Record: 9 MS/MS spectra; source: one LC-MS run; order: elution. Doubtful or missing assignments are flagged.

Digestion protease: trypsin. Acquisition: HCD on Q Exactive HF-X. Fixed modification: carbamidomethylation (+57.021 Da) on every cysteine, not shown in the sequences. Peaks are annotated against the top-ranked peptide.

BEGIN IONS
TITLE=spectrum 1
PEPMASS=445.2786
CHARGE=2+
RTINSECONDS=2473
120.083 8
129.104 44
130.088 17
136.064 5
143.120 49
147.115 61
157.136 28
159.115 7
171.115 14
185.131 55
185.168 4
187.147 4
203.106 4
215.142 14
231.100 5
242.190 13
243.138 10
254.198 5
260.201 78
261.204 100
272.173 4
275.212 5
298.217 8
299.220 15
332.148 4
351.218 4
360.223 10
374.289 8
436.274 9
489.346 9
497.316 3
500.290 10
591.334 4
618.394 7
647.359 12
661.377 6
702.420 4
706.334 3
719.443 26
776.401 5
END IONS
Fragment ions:
130.088 y1-NH3
147.115 y1
242.190 b2
272.173 b5++
647.359 y6
Interpretation: KLMGLQAK picked at isotope +1 (0.15) or LGTTVLSAK (0.10)
The fragments do not clearly separate these candidates.

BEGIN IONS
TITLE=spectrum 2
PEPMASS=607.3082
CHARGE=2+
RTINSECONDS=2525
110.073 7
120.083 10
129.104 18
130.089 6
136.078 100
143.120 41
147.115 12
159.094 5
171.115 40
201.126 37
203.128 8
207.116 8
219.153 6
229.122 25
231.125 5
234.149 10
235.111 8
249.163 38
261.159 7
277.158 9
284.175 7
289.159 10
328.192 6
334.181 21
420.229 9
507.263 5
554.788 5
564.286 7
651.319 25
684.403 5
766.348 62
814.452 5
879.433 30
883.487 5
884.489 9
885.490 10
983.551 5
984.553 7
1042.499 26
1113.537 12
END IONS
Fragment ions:
129.104 y1-H2O
130.089 y1-NH3
136.078 immonium Y
143.120 a2
147.115 y1
159.094 immonium W
171.115 b2
201.126 int(ID-CO)
207.116 int(AY-CO)
229.122 int(ID)
234.149 y2
235.111 int(AY)
249.163 int(YI-CO)
277.158 int(YI)
334.181 b3
420.229 y3
507.263 y4
564.286 y5
651.319 y6
766.348 y7
879.433 y8
1042.499 y9
1113.537 y10
Interpretation: VAYIDSGSWSK picked at isotope +1 (0.99)
Formula: C55H81N13O18
Theoretical neutral mass: 1211.5823 Da
Cleavages seen: 10 of 10
Organism: Brochothrix thermosphacta

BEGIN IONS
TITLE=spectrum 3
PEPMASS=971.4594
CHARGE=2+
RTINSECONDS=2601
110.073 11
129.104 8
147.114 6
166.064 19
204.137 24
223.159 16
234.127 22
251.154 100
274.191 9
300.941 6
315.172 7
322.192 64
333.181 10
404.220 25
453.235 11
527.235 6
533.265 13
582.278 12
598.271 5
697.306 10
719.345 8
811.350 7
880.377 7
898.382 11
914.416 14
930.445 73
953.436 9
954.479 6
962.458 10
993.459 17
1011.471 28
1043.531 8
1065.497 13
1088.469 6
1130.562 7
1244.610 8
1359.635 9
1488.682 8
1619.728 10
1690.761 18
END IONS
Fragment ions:
110.073 immonium H
129.104 y1-H2O
147.114 y1
204.137 y2
223.159 a2
251.154 b2
315.172 y3-H2O
322.192 b3
333.181 y3
404.220 y4
453.235 b4
527.235 int(PNWE)
533.265 y5
582.278 b5
598.271 int(PNWEA)
697.306 b6
719.345 y6
811.350 b7
880.377 b8-H2O
898.382 b8
914.416 y16++
930.445 y8
993.459 b9-H2O
1011.471 b9
1043.531 y9
1130.562 y10
1244.610 y11
1359.635 y12
1488.682 y13
1619.728 y14
1690.761 y15
Interpretation: LHAMEDNSLPNWEAEGK picked at isotope +1 (0.99)
Formula: C83H125N23O29S
Theoretical neutral mass: 1939.8734 Da
Cleavages seen: 15 of 16

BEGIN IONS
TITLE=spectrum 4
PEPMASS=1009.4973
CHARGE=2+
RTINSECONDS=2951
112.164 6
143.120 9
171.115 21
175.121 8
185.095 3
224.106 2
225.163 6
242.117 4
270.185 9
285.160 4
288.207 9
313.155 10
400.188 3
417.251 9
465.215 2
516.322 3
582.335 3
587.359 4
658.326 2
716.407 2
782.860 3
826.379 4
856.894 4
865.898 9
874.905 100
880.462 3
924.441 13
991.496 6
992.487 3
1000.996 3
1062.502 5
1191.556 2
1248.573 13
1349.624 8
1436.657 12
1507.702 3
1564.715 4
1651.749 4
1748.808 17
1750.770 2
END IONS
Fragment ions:
175.121 y1
288.207 y2
1191.556 y10
Interpretation: KADLN(-17.03)TSNDNAM(+15.99)LEDVIR (0.15) or KADLNTSN(-17.03)DNAM(+15.99)LEDVIR (0.15)
These differ only in where the modification sits.

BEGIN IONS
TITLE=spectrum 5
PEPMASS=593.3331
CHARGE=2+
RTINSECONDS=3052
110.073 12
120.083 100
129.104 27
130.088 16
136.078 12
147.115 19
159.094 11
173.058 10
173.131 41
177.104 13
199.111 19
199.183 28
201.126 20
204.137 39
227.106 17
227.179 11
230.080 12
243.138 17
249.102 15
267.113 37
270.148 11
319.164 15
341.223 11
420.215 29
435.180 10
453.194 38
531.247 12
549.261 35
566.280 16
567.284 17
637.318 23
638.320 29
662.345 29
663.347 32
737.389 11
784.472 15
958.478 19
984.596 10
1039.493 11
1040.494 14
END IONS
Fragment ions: -
Interpretation: unassigned

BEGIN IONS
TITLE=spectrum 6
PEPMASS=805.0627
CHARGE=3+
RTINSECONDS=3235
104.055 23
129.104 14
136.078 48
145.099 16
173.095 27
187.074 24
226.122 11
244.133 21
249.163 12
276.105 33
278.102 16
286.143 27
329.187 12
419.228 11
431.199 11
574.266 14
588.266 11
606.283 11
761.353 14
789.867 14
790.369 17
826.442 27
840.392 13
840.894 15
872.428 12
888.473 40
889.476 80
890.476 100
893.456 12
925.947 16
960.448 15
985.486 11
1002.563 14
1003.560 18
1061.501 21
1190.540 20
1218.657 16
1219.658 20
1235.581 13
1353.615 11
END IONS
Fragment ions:
104.055 immonium M
136.078 immonium Y
187.074 b2
226.122 int(GPA)
286.143 b3
329.187 int(GLTG)
431.199 b4-H2O
574.266 y4
761.353 y13++
789.867 y14++
790.369 y14++ M+1
840.392 y15++
840.894 y15++ M+1
890.476 b9
960.448 y8
1061.501 y9
1190.540 y10
1353.615 y11
Interpretation: EGVYLGLTGPAYETGSEIHMMR picked at isotope +2 (0.90)
Formula: C105H163N27O34S2
Theoretical neutral mass: 2410.1297 Da
Cleavages seen: 10 of 21

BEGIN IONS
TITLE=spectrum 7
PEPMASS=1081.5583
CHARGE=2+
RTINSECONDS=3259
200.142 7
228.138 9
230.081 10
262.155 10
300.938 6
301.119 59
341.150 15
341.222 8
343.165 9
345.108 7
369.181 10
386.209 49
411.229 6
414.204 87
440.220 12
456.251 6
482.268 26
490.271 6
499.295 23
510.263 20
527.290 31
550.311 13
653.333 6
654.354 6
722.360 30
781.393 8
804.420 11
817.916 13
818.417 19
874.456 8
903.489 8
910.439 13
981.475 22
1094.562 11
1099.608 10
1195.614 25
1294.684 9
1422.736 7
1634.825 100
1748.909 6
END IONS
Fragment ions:
200.142 int(NL-CO)
228.138 int(NL)
230.081 int(DN)
262.155 y2
301.119 b3
341.150 int(PDQ)
341.222 int(NLL)
343.165 int(DNL)
386.209 a4
414.204 b4
440.220 int(PDQV)
456.251 int(DNLL)
490.271 y4
499.295 a5
510.263 b5-NH3
527.290 b5
653.333 y5
654.354 int(PDQVTL)
781.393 y6
817.916 y14++
818.417 y14++ M+1
874.456 y15++
910.439 y7
981.475 y8
1094.562 y9
1195.614 y10
1294.684 y11
1422.736 y12
1634.825 y14
Interpretation: ADNLLPDQVTLAEQYEVSR picked at isotope +1 (0.99)
Formula: C93H149N25O34
Theoretical neutral mass: 2160.0699 Da
Cleavages seen: 13 of 18
Organism: Brochothrix thermosphacta

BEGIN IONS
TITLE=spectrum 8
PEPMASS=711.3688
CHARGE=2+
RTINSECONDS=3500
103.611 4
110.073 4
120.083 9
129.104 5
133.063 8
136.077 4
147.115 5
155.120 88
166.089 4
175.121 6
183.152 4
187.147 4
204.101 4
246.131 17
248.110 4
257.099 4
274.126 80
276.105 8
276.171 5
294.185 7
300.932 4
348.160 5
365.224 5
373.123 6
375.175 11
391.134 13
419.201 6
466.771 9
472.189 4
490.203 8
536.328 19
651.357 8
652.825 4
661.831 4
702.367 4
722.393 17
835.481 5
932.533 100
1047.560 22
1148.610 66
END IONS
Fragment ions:
120.083 immonium F
175.121 y1
246.131 a2
274.126 b2
276.171 y2
375.175 b3
466.771 y8++
472.189 b4-H2O
490.203 b4
536.328 y4
651.357 y5
702.367 precursor-H2O++
722.393 y6
835.481 y7
932.533 y8
1047.560 y9
1148.610 y10
Interpretation: (+43.01)-VMTDPIADFLTR (0.25)

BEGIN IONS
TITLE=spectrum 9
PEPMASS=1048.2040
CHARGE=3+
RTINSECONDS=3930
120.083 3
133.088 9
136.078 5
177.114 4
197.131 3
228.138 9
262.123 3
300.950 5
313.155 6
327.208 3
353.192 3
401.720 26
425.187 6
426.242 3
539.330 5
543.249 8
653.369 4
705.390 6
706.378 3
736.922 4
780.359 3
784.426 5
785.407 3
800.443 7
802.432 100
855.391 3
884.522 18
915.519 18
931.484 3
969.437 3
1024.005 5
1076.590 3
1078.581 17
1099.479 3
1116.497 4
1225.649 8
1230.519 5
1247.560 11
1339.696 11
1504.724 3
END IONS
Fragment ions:
120.083 immonium F
136.078 immonium Y
228.138 b2
262.123 int(NF)
313.155 int(PTN)
353.192 y7++
401.720 y8++
425.187 int(NFY)
426.242 int(PSAGL)
539.330 int(PSAGLI)
543.249 b5
785.407 y8-NH3
802.432 y8
855.391 b8
915.519 y9
969.437 b9
1078.581 y10
1099.479 b10-NH3
1116.497 b10
1225.649 y11
1339.696 y12
Interpretation: INAEDPTNNFM(+15.99)PSAGLINFYLPPGGYGVR picked at isotope +2 (0.50) or INAEDPTNNFMP(+15.99)SAGLINFYLPPGGYGVR picked at isotope +2 (0.40)
These differ only in where the modification sits.
Organism: Brochothrix thermosphacta